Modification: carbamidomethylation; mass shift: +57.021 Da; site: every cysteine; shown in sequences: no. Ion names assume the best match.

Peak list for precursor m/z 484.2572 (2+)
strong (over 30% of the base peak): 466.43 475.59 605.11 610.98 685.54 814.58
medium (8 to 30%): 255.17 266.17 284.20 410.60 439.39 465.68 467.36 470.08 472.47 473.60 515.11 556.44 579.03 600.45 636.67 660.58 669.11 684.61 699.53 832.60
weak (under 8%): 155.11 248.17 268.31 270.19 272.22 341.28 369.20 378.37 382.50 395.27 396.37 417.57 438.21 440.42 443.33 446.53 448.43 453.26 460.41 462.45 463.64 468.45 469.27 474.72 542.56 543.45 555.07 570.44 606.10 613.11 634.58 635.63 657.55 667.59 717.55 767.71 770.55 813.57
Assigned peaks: no assignments
Likeliest peptide: not identified
Neutral mass: 966.500 Da

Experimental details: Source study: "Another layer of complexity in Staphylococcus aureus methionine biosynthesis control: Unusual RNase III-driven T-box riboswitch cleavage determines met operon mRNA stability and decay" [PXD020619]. Sample origin: Staphylococcus aureus subsp. aureus str. Newman. The sample was digested using trypsin. Dissociation method: CID. Fragment tolerance: 0.5 m/z.